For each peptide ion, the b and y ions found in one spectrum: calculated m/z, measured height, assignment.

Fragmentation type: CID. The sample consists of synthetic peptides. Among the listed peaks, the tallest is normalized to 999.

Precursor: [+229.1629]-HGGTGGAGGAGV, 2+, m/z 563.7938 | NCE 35
peak 175.108 / 20 y2
peak 246.145 / 20 y3
peak 303.166 / 10 y4
peak 348.685 / 30 b6²⁺
peak 360.188 / 50 y5
peak 367.229 / 50 b1
peak 384.204 / 90 b7²⁺
peak 412.714 / 150 b8²⁺
peak 424.251 / 20 b2
peak 431.225 / 30 y6
peak 441.225 / 999 b9²⁺
peak 476.744 / 979 b10²⁺
peak 481.272 / 20 b3
peak 488.246 / 20 y7
peak 505.254 / 839 b11²⁺
peak 545.268 / 180 y8
peak 582.320 / 40 b4
peak 639.341 / 30 b5
peak 646.315 / 10 y9
peak 696.363 / 40 b6
peak 703.337 / 10 y10
peak 760.358 / 40 y11
peak 767.400 / 170 b7
peak 824.421 / 80 b8
peak 881.443 / 60 b9
peak 952.480 / 20 b10

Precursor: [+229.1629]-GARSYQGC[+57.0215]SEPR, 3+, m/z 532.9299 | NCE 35
peak 175.119 / 40 y1
peak 272.172 / 280 y2
peak 446.746 / 10 b6²⁺
peak 475.256 / 20 b7²⁺
peak 488.246 / 20 y4
peak 514.330 / 10 b3
peak 555.272 / 30 b8²⁺
peak 598.788 / 50 b9²⁺
peak 648.277 / 30 y5
peak 655.799 / 20 y11²⁺
peak 663.309 / 999 b10²⁺
peak 705.298 / 40 y6
peak 711.835 / 40 b11²⁺

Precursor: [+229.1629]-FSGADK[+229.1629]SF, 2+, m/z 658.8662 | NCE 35
peak 253.118 / 30 y2
peak 377.239 / 180 b1
peak 464.271 / 100 b2
peak 470.750 / 20 y7²⁺
peak 521.292 / 50 b3
peak 532.811 / 320 b6²⁺
peak 576.327 / 619 b7²⁺
peak 592.329 / 120 b4
peak 610.376 / 999 y3
peak 707.356 / 979 b5
peak 725.403 / 70 y4
peak 796.440 / 40 y5
peak 853.462 / 160 y6
peak 940.494 / 380 y7
peak 1064.614 / 50 b6

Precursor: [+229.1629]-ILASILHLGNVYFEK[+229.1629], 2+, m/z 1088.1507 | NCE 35
peak 343.254 / 180 b1
peak 376.276 / 200 y1
peak 456.338 / 230 b2
peak 489.321 / 40 b7²⁺
peak 505.318 / 90 y2
peak 527.375 / 160 b3
peak 543.295 / 20 y7²⁺
peak 574.374 / 20 b9²⁺
peak 614.407 / 250 b4
peak 631.395 / 60 b10²⁺
peak 652.387 / 190 y3
peak 668.367 / 50 y9²⁺
peak 680.929 / 60 b11²⁺
peak 727.492 / 450 b5
peak 781.451 / 30 y11²⁺
peak 815.450 / 370 y4
peak 824.967 / 20 y12²⁺
peak 835.995 / 50 b13²⁺
peak 840.576 / 999 b6
peak 860.485 / 20 y13²⁺
peak 900.516 / 50 b14²⁺
peak 914.518 / 160 y5
peak 917.027 / 130 y14²⁺
peak 977.635 / 539 b7
peak 1028.561 / 130 y6
peak 1090.719 / 30 b8
peak 1147.740 / 30 b9
peak 1198.667 / 470 y8
peak 1261.783 / 90 b10
peak 1335.726 / 699 y9
peak 1360.851 / 180 b11
peak 1448.810 / 420 y10
peak 1523.915 / 60 b12
peak 1561.894 / 110 y11
peak 1648.926 / 110 y12
peak 1670.983 / 120 b13
peak 1719.963 / 100 y13
peak 1800.026 / 120 b14
peak 1833.047 / 70 y14

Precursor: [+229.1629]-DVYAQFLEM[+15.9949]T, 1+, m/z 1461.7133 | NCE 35
peak 444.266 / 50 b2
peak 607.329 / 170 b3
peak 678.366 / 200 b4
peak 806.425 / 509 b5
peak 953.493 / 619 b6
peak 1066.577 / 649 b7
peak 1195.620 / 999 b8
peak 1342.655 / 320 b9

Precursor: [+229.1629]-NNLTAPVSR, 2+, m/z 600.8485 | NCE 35
peak 175.119 / 60 y1
peak 262.151 / 30 y2
peak 344.213 / 180 b1
peak 361.219 / 40 y3
peak 458.272 / 480 y4
peak 529.309 / 150 y5
peak 571.340 / 300 b3
peak 630.357 / 310 y6
peak 672.388 / 310 b4
peak 743.441 / 999 y7
peak 840.478 / 50 b6
peak 857.484 / 220 y8
peak 939.546 / 220 b7
peak 1026.578 / 210 b8

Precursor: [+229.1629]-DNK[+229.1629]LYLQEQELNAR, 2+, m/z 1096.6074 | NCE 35
peak 345.197 / 120 b1
peak 473.283 / 320 y4
peak 602.326 / 120 y5
peak 667.398 / 40 b7²⁺
peak 730.384 / 280 y6
peak 731.919 / 160 b8²⁺
peak 816.498 / 320 b3
peak 859.427 / 240 y7
peak 860.470 / 999 b10²⁺
peak 867.491 / 80 y12²⁺
peak 917.012 / 320 b11²⁺
peak 929.582 / 240 b4
peak 974.033 / 240 b12²⁺
peak 987.485 / 400 y8
peak 1009.552 / 120 b13²⁺
peak 1205.729 / 160 b6
peak 1263.633 / 200 y10
peak 1333.788 / 280 b7
peak 1376.717 / 120 y11
peak 1462.831 / 80 b8
peak 1833.016 / 80 b11
peak 1947.059 / 40 b12

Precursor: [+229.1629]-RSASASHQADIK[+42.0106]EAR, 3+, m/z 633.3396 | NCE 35
peak 237.155 / 40 b2²⁺
peak 246.156 / 130 y2
peak 273.156 / 30 y4²⁺
peak 329.698 / 30 y5²⁺
peak 351.708 / 30 b5²⁺
peak 375.199 / 40 y3
peak 386.271 / 50 b1
peak 387.211 / 20 y6²⁺
peak 395.224 / 90 b6²⁺
peak 422.730 / 20 y7²⁺
peak 463.754 / 230 b7²⁺
peak 486.759 / 60 y8²⁺
peak 527.783 / 539 b8²⁺
peak 544.340 / 180 b3
peak 545.304 / 320 y4
peak 555.289 / 999 y9²⁺
peak 563.302 / 240 b9²⁺
peak 598.805 / 140 y10²⁺
peak 620.815 / 360 b10²⁺
peak 634.323 / 20 y11²⁺
peak 658.388 / 300 y5
peak 677.357 / 60 b11²⁺
peak 677.839 / 60 y12²⁺
peak 702.410 / 140 b5
peak 713.358 / 20 y13²⁺
peak 756.874 / 50 y14²⁺
peak 762.410 / 170 b12²⁺
peak 773.415 / 230 y6
peak 789.442 / 120 b6
peak 826.931 / 719 b13²⁺
peak 844.452 / 340 y7
peak 862.450 / 200 b14²⁺
peak 926.501 / 50 b7
peak 972.511 / 140 y8
peak 1054.559 / 10 b8
peak 1109.570 / 80 y9

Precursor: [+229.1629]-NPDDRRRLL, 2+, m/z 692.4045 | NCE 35
peak 344.213 / 63 b1
peak 401.287 / 48 y3
peak 556.293 / 999 b3
peak 557.388 / 159 y4
peak 570.315 / 48 b7²⁺
peak 626.857 / 159 b8²⁺
peak 671.320 / 349 b4
peak 713.489 / 254 y5
peak 828.516 / 365 y6
peak 983.522 / 16 b6

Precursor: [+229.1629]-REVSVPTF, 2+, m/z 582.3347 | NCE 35
peak 267.134 / 130 y2
peak 351.211 / 120 b4²⁺
peak 364.187 / 480 y3
peak 386.271 / 80 b1
peak 400.745 / 250 b5²⁺
peak 449.271 / 380 b6²⁺
peak 463.255 / 40 y4
peak 499.795 / 509 b7²⁺
peak 515.314 / 70 b2
peak 550.287 / 20 y5
peak 614.382 / 50 b3
peak 649.356 / 10 y6
peak 701.414 / 120 b4
peak 800.483 / 999 b5
peak 998.583 / 50 b7

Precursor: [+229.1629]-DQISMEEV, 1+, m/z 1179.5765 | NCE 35
peak 345.197 / 100 b1
peak 473.256 / 320 b2
peak 586.340 / 350 b3
peak 673.372 / 380 b4
peak 804.412 / 350 b5
peak 835.387 / 30 y7
peak 933.455 / 919 b6
peak 1062.497 / 999 b7